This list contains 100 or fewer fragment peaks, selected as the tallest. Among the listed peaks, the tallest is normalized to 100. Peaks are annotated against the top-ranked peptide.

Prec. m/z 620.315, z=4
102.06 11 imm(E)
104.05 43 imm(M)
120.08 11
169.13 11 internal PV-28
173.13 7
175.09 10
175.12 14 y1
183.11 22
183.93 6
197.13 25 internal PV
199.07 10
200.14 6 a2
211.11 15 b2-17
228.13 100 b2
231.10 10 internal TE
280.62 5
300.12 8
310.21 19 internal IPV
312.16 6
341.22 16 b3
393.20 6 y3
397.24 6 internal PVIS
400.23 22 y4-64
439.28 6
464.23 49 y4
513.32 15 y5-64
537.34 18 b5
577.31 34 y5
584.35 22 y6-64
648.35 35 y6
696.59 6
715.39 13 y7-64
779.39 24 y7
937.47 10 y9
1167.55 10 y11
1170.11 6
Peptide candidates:
1) LNIPVISAGMDTVTESAMAIAM[Oxidation]AR | 0.90
Modified residues: oxidation on M22; Elemental formula: C104H180N28O35S3; Explained intensity: 84%; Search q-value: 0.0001; Protein match: Inosine-5'-monophosphate dehydrogenase (guaB, P21879); Neutral mass: 2477.231 Da; Order not fixed by the main ion series: L1-N2, P4-V5, I6-V13, T14-E15, S16-A17, M22-A23

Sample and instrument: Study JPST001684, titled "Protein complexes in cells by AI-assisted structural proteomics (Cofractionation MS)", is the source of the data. Material from Bacillus subtilis subsp. subtilis str. 168 was analysed. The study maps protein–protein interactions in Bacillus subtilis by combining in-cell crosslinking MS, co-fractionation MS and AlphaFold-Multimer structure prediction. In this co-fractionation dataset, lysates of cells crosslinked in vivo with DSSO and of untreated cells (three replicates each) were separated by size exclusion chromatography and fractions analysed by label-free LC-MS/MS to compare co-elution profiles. Enzyme: trypsin. Tandem mass spectra were obtained on Q Exactive.